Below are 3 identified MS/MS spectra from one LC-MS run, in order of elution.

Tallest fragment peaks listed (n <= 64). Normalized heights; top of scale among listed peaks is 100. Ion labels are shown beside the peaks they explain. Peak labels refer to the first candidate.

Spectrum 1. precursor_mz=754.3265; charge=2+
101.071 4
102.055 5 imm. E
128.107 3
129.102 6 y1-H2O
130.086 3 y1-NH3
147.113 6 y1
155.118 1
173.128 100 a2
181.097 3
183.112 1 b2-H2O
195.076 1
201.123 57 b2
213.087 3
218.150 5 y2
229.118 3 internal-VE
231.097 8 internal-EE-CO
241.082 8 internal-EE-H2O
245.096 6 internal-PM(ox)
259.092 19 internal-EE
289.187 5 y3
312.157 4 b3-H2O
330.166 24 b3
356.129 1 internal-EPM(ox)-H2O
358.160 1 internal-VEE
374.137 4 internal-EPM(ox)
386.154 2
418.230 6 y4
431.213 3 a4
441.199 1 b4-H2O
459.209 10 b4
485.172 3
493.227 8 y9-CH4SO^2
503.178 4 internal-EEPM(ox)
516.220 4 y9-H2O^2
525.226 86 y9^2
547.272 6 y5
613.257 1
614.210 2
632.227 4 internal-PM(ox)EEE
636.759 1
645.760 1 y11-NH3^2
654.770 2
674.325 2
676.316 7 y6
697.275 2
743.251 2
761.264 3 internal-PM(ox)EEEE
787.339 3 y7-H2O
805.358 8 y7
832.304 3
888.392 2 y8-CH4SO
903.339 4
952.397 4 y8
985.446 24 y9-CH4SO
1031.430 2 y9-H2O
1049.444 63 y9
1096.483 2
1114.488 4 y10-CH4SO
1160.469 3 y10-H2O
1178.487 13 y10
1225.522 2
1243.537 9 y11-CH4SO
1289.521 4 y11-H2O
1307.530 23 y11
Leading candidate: TVEEPM(ox)EEEEAAK
Match confidence: 0.99
Molecular formula: C61H98N14O28S
Backbone bonds with an ion: 11 of 12
Species: Homo sapiens
Order taken from the database: T1-V2

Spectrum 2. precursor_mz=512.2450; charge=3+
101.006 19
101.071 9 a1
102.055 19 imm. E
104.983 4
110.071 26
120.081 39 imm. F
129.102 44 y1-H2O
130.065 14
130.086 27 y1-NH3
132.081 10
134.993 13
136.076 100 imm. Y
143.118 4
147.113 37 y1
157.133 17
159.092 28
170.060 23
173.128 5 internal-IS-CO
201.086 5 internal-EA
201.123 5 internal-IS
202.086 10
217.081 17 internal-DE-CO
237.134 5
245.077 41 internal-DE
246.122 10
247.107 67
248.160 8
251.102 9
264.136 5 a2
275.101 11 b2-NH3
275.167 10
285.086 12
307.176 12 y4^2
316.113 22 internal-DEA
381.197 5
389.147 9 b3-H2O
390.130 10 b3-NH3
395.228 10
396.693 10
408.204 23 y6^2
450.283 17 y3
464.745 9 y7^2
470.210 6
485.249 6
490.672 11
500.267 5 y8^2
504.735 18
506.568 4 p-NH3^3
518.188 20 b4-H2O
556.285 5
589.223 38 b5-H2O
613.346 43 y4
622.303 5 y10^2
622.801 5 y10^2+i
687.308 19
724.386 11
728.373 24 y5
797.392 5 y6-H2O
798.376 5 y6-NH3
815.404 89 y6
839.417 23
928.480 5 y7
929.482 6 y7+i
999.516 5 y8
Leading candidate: QYDEAISDYFRK
Match confidence: 0.99
Molecular formula: C69H99N17O23
Backbone bonds with an ion: 8 of 11
Species: Homo sapiens
Order taken from the database: Q1-Y2, D3-E4, F10-R11

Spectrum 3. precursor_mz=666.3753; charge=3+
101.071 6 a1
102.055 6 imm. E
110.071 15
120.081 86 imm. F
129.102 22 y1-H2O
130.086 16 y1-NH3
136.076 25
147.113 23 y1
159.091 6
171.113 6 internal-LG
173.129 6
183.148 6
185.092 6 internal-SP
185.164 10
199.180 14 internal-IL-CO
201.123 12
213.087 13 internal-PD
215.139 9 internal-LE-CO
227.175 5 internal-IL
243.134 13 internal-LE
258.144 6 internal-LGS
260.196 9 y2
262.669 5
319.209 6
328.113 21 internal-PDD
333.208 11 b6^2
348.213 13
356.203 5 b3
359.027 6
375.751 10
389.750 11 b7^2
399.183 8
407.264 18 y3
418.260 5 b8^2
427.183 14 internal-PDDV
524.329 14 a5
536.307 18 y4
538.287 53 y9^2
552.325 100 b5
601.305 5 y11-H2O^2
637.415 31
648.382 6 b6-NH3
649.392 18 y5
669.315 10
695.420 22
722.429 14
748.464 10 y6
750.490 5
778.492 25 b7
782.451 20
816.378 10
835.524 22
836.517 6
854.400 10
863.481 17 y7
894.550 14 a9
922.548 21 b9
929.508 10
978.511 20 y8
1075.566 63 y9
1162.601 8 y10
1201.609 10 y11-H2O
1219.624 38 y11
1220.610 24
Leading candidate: QRAPVILGSPDDVLEFLK
Match confidence: 0.99
Molecular formula: C91H149N23O27
Backbone bonds with an ion: 14 of 17
Species: Homo sapiens
Order taken from the database: Q1-A3, P4-V5

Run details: The specimen is from Homo sapiens. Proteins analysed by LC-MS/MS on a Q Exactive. Sample conditions: method: Q Exactive, LC-MS/MS. The spectra were recorded with HCD fragmentation.